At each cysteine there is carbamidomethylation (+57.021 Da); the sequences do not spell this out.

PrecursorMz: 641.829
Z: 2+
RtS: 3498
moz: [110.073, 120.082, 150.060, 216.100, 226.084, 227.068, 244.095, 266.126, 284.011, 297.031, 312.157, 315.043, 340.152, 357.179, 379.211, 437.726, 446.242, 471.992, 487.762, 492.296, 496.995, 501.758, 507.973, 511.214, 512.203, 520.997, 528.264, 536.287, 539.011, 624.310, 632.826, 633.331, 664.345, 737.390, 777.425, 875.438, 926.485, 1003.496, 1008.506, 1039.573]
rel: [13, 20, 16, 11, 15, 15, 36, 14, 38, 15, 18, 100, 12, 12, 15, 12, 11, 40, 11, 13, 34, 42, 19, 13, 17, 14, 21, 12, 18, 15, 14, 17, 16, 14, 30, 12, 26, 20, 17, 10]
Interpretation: QDIGDILHQIM (confidence 90%)
Matched intensity: 48%; Bond coverage: 4 of 10; From protein: Pre-B-cell leukemia transcription factor 3 (PBX3, P40426); Residues: 44-54; Protein's organism: Homo sapiens
Identified fragments: {"imm. H": 110.073, "y1": 150.060, "a2": 216.100, "b2-H2O": 226.084, "b2-NH3": 227.068, "b2": 244.095, "internal-HQ": 266.126, "b3-NH3": 340.152, "b3": 357.179, "internal-LHQ": 379.211, "b8-H2O++": 437.726, "internal-ILHQ": 492.296, "b9-H2O++": 501.758, "b5-H2O": 511.214, "b5-NH3": 512.203, "y4": 528.264, "precursor-H2O++": 632.826, "precursor-H2O++ isotope": 633.331, "b7-H2O": 737.390, "b8-NH3": 875.438, "y8": 926.485, "b9-NH3": 1003.496, "y9": 1039.573}

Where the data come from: In terms of species, the sample is from Homo sapiens. Ions fragmented via HCD.